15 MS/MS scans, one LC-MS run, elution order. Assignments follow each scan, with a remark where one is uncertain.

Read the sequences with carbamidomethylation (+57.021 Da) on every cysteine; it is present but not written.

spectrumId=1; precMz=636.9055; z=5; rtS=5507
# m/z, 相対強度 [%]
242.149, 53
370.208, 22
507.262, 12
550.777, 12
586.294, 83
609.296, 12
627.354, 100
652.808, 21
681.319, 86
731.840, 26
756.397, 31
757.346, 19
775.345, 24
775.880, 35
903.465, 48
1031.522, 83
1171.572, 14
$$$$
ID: VETHNHPTAIAPFSGASTGSGGEIRDEGATGR as its M+1 isotope 60%; something else 40%
Identified fragments: y12^2+ = 609.296, y13^2+ +S = 652.808, y14^2+ +G = 681.319, y15^2+ +T = 731.840, y16^2+ +S = 775.345, b10^2+ = 550.777, b11 +A = 1171.572, b11^2+ = 586.294

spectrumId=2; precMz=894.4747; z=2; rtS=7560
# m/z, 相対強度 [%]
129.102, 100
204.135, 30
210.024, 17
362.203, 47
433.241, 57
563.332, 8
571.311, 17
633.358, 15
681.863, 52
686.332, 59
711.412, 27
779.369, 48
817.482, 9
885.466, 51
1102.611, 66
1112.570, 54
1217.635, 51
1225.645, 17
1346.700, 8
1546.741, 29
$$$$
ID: KLAEEN(deam)GIDLATVAGTGK 99%
Identified fragments: y2 +GK = 204.135, y4 +GT = 362.203, y5 +A = 433.241, y7 +TV = 633.358, y9 +LA = 817.482, y12 +GID = 1102.611, y13 +N(deam) = 1217.635, y14 +E = 1346.700, y16 +AE = 1546.741, b5 = 571.311, b6 +N(deam) = 686.332, y1-H2O = 129.102, p-H2O^2+ = 885.466

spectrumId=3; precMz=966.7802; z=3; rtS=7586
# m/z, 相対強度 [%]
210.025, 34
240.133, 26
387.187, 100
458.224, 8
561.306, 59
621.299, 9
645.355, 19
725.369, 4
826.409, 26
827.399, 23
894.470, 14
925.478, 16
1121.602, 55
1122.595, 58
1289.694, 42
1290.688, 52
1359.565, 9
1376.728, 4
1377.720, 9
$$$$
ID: VGDQDTGPN(deam)TGGMGAYSPAPVVTADVHQR 65%; VGDQ(deam)DTGPNTGGMGAYSPAPVVTADVHQR 15%; VGDQDTGPNTGGMGAYSPAPVVTADVHQR as its M+1 isotope 5%
Deamidation and a 13C precursor both add about 1 Da.
Identified fragments (best match): y6 = 725.369, y7 +T = 826.409, y8 +V = 925.478, y10 +PV = 1121.602, y10^2+ = 561.306, y12 +PA = 1289.694, y12^2+ = 645.355, y13 +S = 1376.728, b15 = 1359.565, internal-VTAD = 387.187, y12 iso1 = 1290.688

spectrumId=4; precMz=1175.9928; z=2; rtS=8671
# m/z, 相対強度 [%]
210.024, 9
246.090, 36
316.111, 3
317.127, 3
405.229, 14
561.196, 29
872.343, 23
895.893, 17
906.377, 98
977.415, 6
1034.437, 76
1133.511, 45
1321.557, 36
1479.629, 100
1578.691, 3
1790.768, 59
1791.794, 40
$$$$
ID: no reliable match

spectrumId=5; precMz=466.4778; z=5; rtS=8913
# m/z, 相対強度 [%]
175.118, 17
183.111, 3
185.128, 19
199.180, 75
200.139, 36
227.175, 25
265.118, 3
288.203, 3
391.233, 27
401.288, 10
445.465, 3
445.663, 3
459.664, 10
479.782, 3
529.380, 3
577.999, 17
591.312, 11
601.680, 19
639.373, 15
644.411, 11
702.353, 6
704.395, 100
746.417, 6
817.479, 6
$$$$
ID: NIAIIAHVDHGKTTLVDKLLR as its M+1 isotope 90%
Identified fragments: y1 +R = 175.118, y2 +L = 288.203, y3 +L = 401.288, y4 +K = 529.380, y5 +D = 644.411, y15^3+ = 577.999, y16^3+ +A = 601.680, y17^3+ +I = 639.373, a2 = 200.139

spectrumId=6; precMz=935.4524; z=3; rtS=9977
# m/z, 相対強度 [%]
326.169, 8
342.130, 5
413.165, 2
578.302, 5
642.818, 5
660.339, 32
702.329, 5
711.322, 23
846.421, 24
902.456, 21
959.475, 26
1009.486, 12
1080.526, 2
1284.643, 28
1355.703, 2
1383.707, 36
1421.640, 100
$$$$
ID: SRIETDSLGPVEVPDEAYWGAQTQR 55%; SRIETDSLGPVEVPEDAYWGAQTQR 30%
Another sequence also explains some of the peaks.
Identified fragments (best match): y6 = 660.339, y7 +W = 846.421, y8 +Y = 1009.486, y9 +A = 1080.526, y12 +PDE = 1421.640, y12^2+ = 711.322, b8 = 902.456, b9 +G = 959.475, b11^2+ +PV = 578.302, b12 +E = 1284.643, b12^2+ = 642.818, b13 +V = 1383.707, a13 = 1355.703, internal-PVE = 326.169, internal-PDE = 342.130, internal-PDEA = 413.165

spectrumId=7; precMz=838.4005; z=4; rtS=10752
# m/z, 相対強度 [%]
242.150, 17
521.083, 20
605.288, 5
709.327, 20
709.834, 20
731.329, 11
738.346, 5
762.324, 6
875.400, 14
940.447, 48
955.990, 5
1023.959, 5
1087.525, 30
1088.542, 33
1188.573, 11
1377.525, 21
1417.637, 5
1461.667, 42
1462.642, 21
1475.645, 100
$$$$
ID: NALEEAGFKAADAEIVMQPTTSAELDQDGAEK as its M+1 isotope 60%; something else 40%
Identified fragments: y7 = 762.324, y8 +L = 875.400, y14 = 1461.667, y14^2+ = 731.329, b14 = 1417.637, b14^2+ = 709.327, b14^2+ iso1 = 709.834

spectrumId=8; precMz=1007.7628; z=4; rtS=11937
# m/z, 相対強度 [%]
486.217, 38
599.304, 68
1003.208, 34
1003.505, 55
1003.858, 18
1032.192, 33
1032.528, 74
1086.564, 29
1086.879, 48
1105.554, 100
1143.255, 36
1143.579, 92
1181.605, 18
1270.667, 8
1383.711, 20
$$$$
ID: ADVEALLGYSGALSDFTFSAGKHPALHPGQTAVIERDGK as its M+2 isotope 60%; something else 40%
Identified fragments: y12 = 1270.667, y26^2+ = 1383.711, y30^3+ = 1032.192, y31^3+ +Y = 1086.564, y32^3+ +G = 1105.554, y33^3+ +L = 1143.255, b5 = 486.217, b6 +L = 599.304, y30^3+ iso1 = 1032.528, y33^3+ iso1 = 1143.579

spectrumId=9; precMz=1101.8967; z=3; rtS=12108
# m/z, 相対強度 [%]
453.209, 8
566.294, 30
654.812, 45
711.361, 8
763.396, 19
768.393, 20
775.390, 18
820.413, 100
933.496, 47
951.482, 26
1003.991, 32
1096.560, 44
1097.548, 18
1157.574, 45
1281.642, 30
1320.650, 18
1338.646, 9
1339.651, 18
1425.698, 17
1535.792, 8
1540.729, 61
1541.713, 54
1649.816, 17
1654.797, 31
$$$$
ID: ATEQSHALIEGNGLLLIDSGGQYLGGTTDITR as its M+3 isotope 70%; ATEQSHALIEGN(deam)GLLLIDSGGQYLGGTTDITR as its M+2 isotope 20%
Deamidation and a 13C precursor both add about 1 Da.
Identified fragments (best match): y7 = 763.396, y8 +G = 820.413, y9 +L = 933.496, y10 +Y = 1096.560, y12 +GQ = 1281.642, y13 +G = 1338.646, y14 +S = 1425.698, y15 +D = 1540.729, b9 = 951.482, b13^2+ = 654.812, b14^2+ +L = 711.361, y13-H2O = 1320.650, b27-H2O^2+ = 1339.651

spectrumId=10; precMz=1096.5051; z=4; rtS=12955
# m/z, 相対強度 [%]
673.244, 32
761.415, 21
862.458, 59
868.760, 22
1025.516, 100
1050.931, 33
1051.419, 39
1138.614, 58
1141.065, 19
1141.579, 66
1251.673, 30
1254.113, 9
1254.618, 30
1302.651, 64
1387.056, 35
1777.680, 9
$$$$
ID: DLWYHEATKDAGDDCPPEPMEAEDPLFILYTSGSTGKPK as its M+2 isotope 40%; DLWYHEATDKAGDDCPPEPMEAEDPLFILYTSGSTGKPK as its M+2 isotope 15%; something else 45%
Another sequence also explains some of the peaks.
Identified fragments (best match): y8 = 761.415, y9 +T = 862.458, y10 +Y = 1025.516, y11 +L = 1138.614, y12 +I = 1251.673, y21^2+ = 1141.065, y23^2+ +PE = 1254.113, y24^2+ +P = 1302.651, y24^3+ = 868.760, b15 = 1777.680, b18^2+ +PPE = 1050.931, b24^2+ = 1387.056, internal-PMEAED = 673.244, y23^2+ iso1 = 1254.618

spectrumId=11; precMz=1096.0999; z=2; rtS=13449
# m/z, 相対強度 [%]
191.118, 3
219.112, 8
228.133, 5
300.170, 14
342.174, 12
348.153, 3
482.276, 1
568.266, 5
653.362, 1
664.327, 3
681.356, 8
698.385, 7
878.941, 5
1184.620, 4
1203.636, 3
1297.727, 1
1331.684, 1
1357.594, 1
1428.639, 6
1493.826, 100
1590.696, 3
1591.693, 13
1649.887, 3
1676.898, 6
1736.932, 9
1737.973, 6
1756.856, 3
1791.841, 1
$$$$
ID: LNNISGVPVLAN(-nh3)GDLVGIVTSR 30%; something else 70%
Identified fragments: y12 = 1184.620, y13 +L = 1297.727, y15 +PV = 1493.826, y18 +SGV = 1736.932, b2 +LN = 228.133, b3 +N = 342.174, b7 = 698.385, b7-NH3 = 681.356

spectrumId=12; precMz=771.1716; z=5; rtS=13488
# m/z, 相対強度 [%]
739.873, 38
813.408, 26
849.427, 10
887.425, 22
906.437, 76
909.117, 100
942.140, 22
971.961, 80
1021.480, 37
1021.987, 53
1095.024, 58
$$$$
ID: NADELAQKYAALCDVFVMDAFGTAHRAEGSTHGVAK as its M+1 isotope 55%; something else 45%
Identified fragments: y15^2+ = 739.873, y16^2+ +F = 813.408, y18^2+ +DA = 906.437, y19^2+ +M = 971.961, y21^2+ +FV = 1095.024

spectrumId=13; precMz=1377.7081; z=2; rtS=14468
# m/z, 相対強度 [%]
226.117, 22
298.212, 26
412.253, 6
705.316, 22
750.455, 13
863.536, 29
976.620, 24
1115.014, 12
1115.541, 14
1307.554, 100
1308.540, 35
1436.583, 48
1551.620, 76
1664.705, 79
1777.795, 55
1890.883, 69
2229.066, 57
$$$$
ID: ALLLNPQILLLDEPTSAMDNTGEER as its M+1 isotope 40%; ALLLNPQLLLLDEPTSAMDNTGEER as its M+1 isotope 40%; ALLLNPQILLLDEPTAAM(ox)DNTGEER as its M+1 isotope 5%
Identified fragments (best match): y6 = 705.316, y12 = 1307.554, y13 +E = 1436.583, y14 +D = 1551.620, y15 +L = 1664.705, y16 +L = 1777.795, y17 +L = 1890.883, y20 +PQI = 2229.066, b3 +ALL = 298.212, b7 = 750.455, b8 +I = 863.536, b9 +L = 976.620, internal-PQ = 226.117

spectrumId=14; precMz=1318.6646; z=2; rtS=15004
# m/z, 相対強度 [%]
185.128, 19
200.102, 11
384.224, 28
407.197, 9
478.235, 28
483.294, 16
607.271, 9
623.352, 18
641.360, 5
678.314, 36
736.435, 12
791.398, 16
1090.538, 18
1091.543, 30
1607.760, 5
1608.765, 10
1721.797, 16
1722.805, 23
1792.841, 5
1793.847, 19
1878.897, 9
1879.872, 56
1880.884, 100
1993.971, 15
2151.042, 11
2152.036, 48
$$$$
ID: AIAQVGTISANSDDSIGNIIAEAM(ox)EK as its M+2 isotope 90%
Identified fragments: y10 = 1091.543, y15 = 1608.765, y16 +N = 1722.805, y17 +A = 1793.847, y18 +S = 1880.884, y19 +I = 1993.971, y21 +GT = 2152.036, b2 +AI = 185.128, b4 +AQ = 384.224, b5 +V = 483.294, b7 +GT = 641.360, b7-H2O = 623.352, b8-H2O = 736.435

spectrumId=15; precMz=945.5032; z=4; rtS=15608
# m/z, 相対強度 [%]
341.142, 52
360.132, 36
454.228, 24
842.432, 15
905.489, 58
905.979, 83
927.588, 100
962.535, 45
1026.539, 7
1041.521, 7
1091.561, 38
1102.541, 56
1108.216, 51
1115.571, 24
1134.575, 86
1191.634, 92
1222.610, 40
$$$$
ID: AMLQDIAVLTGGQVISEEIGLSLETATLEHLGN(deam)AKR 40%; something else 60%
Identified fragments: y17^2+ = 905.979, y18^2+ +I = 962.535, y20^2+ +EE = 1091.561, y22^2+ +IS = 1191.634, b8 = 842.432, y8-H2O^2+ = 454.228

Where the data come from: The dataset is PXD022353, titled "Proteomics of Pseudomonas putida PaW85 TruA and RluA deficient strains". Taxonomy: Pseudomonas putida KT2440. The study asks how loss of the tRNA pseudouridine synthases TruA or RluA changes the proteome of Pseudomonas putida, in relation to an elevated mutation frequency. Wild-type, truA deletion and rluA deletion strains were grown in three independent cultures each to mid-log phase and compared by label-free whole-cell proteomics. Sample details: strain: PaW85 (KT2440 isogenic); material: whole cells; genotype: truA deletion; medium: M9 glucose + casamino acids; time: mid-log phase. enzyme=trypsin. What were the spectra measured on? LTQ Orbitrap XL.